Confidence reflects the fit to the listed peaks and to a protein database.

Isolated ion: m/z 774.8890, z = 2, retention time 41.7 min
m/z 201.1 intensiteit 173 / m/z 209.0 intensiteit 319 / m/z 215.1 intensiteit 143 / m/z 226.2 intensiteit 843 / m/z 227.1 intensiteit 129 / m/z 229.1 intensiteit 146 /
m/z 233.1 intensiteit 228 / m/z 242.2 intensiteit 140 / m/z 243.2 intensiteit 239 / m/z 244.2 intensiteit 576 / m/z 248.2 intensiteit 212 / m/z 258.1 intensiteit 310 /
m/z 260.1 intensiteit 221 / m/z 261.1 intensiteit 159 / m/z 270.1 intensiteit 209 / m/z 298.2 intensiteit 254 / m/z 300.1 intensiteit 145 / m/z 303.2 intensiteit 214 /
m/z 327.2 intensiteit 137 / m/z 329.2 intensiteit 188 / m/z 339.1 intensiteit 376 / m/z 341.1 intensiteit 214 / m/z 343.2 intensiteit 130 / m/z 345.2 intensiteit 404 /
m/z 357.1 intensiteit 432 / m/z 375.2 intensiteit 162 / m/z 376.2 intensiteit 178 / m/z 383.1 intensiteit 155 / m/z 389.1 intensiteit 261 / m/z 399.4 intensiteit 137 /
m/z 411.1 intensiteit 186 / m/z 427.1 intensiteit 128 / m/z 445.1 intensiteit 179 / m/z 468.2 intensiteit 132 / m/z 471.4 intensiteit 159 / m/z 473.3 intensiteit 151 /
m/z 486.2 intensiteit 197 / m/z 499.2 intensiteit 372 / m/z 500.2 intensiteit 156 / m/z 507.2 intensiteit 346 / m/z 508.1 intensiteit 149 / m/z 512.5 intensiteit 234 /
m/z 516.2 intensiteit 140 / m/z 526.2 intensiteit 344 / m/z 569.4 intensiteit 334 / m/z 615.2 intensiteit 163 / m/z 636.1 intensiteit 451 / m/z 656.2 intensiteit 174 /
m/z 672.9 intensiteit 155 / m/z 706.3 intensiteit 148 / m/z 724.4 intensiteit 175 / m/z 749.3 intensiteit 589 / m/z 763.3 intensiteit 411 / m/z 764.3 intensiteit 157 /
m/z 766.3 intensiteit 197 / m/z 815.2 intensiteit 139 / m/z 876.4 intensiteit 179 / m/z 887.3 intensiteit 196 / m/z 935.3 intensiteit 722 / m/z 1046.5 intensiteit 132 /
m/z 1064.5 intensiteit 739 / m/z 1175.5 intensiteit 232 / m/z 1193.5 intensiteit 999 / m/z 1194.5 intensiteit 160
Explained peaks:
  270.1 a2
  298.2 b2
  303.2 y2
  383.1 a3
  411.1 b3
  512.5 y8 2+
  526.2 b4
  569.4 y4
  656.2 b5-NH3
  706.3 y5
  763.3 y6
  764.3 y6 iso1
  876.4 y7
Likeliest peptide: (-17.03)-QWIDFIGHHEKR, confident
Modified residues: cyclisation to pyroglutamate on the N-terminus; Chemical formula: C72H101N21O18; Calculated mass: 1547.7633 Da; Precursor mass error: +0.1 ppm; Intensity explained: 18%; Bonds covered: 8 of 11; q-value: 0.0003; Source protein: Uncharacterized protein YuaE (yuaE, O32078); Position in protein: 136-147; Taxon: Bacillus subtilis; Observed mass: 1547.763 Da; Stretches of unproven order: Q1-W2, H9-E10, K11-R12

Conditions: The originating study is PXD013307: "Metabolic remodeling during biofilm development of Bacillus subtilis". The material is from Bacillus subtilis subsp. subtilis NCIB 3610 = ATCC 6051 = DSM 10. The peptides result from digestion with trypsin. The technique used to fragment the peptides was HCD. The fragment scans are low resolution (about ±0.5 m/z).